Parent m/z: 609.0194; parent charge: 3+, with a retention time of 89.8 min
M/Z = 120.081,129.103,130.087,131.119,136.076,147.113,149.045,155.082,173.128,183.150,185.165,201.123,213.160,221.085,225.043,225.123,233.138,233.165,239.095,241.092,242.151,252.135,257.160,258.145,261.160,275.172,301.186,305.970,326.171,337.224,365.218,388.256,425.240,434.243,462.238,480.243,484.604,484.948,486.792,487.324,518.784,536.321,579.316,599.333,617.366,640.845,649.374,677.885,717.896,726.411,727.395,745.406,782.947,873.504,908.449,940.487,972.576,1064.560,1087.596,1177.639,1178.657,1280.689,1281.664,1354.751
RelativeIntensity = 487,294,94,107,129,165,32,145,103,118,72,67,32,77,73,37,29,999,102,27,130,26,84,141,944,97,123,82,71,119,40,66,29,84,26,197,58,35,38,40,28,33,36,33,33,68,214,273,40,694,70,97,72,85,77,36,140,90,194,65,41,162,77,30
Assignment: LFIPGPIDVKEEVLQK (confident, 99%)
PTMs: none
Intensity explained: 74%
Backbone bonds with an ion: 12 of 15
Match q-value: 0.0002
From protein: Serine-pyruvate aminotransferase (CD630_09940, Q18AJ4)
Residues: 5-20
Species: Clostridioides difficile
Precursor neutral mass: 1824.036 Da
Fragment ions: 120.081 = F immonium, 129.103 = y1-H2O, 130.087 = y1-NH3, 147.113 = y1, 155.082 = int(PG), 185.165 = int(VL-CO), 213.160 = int(VL), 233.165 = a2, 242.151 = int(LQ), 252.135 = int(PGP), 257.160 = y2-H2O, 258.145 = y2-NH3, 261.160 = b2, 275.172 = y2, 326.171 = int(PID), 365.218 = int(IPGP), 388.256 = y3, 425.240 = int(PIDV), 480.243 = int(PGPID), 486.792 = y8^2, 487.324 = y4, 579.316 = int(PGPIDV), 599.333 = y5-NH3, 649.374 = y11^2, 677.885 = y12^2, 717.896 = y13-NH3^2, 726.411 = y13^2, 727.395 = y6-H2O, 745.406 = y6, 782.947 = y14^2, 873.504 = y7, 972.576 = y8, 1087.596 = y9, 1354.751 = y12

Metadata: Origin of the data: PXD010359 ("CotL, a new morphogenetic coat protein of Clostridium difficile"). Species sampled: Clostridioides difficile 630. The sample: strain: 630; material: spores; extract: total spore proteins, urea 8 M. The sample was digested using trypsin. Instrument and fragmentation method: Q Exactive HF, HCD.